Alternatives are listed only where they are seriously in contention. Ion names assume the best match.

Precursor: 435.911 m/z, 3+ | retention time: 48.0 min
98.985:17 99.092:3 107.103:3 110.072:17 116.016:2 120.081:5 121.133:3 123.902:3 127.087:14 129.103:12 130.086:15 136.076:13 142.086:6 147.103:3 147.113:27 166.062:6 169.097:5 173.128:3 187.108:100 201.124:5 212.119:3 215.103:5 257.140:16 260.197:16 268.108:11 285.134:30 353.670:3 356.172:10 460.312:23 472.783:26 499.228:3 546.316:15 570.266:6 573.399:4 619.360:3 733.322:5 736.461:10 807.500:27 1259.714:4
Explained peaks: 110.072: imm(H), 120.081: imm(F), 129.103: y1-H2O, 130.086: y1-NH3, 136.076: imm(Y), 147.113: y1, 173.128: int(LS-CO), 187.108: a2, 201.124: int(LS), 215.103: b2, 257.140: int(FH-CO), 260.197: y2, 285.134: int(FH), 356.172: int(FHA), 460.312: y4, 472.783: y8(2+), 499.228: b4, 546.316: y9(2+), 570.266: b5, 573.399: y5, 733.322: b6, 736.461: y6, 807.500: y7
Rank 1: DVFHAYLSLLK, near certain, 99%
Modifications: none; Monoisotopic mass: 1304.7129 Da; Cleavages seen: 8 of 10; Organism: Homo sapiens; Precursor neutral mass: 1304.711 Da; Stretches of unproven order: D1-V2, S8-L9

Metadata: The sample was prepared from Homo sapiens. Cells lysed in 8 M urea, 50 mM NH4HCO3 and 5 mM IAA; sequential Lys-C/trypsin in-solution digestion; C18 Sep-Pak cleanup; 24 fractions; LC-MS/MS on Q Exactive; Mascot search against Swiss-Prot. Recorded for this sample: run type: fraction series; strain: Hep3B; material: cells; health: hepatocellular carcinoma; method: Q Exactive, data-dependent LC-MS/MS; fraction: fraction 18. Fragmentation was carried out by HCD.